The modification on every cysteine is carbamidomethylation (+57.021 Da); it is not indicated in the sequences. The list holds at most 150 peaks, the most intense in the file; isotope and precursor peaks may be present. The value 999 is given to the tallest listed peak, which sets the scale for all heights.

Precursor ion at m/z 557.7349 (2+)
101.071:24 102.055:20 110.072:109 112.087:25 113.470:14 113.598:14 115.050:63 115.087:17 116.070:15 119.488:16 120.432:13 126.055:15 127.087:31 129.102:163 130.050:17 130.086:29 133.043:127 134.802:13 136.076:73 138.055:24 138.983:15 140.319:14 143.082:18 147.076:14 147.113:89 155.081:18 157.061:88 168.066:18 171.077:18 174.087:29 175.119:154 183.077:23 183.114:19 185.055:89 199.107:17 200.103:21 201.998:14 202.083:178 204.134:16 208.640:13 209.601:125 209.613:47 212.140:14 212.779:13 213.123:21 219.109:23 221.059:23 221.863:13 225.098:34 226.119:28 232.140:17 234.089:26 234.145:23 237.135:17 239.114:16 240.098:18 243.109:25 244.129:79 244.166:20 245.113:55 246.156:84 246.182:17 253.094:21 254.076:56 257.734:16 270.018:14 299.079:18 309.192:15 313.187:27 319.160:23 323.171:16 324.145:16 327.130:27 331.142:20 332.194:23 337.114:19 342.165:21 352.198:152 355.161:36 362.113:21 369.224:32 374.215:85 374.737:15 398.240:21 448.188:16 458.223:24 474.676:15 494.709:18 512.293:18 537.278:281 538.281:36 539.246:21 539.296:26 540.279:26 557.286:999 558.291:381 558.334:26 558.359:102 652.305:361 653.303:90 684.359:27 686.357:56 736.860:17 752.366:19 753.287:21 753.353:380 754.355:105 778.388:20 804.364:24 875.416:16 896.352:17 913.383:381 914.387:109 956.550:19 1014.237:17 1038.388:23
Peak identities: 101.07 [imm(Q)]; 112.09 [imm(R-17)]; 133.04 [imm(C(cam))]; 136.08 [imm(Y)]; 174.09 [a2]; 175.12 [y1]; 185.06 [b2-17]; 200.10 [int(QA)]; 202.08 [b2]; 246.16 [y2]; 362.11 [b3]; 374.22 [y3]; 448.19 [y7-18^2]; 537.28 [y4]; 538.28 [y4+i]; 652.31 [y5]; 653.30 [y5+i]; 753.35 [y6]; 754.36 [y6+i]; 896.35 [y7-17]; 913.38 [y7]; 914.39 [y7+i]
Rank 1: SNCTDYQAR
Posterior probability: 0.99
PTMs: only the fixed ones
Molecular formula: C43H67N15O18S
Backbone bonds with an ion: 7 of 8
Protein: Serine--tRNA ligase, cytoplasmic (SARS1, P49591)
Protein positions: 396-404
Species: Homo sapiens
Measured neutral mass: 1113.455 Da
Stretches of unproven order: S1-N2

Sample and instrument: The material is from Homo sapiens. The spectra were recorded with HCD fragmentation.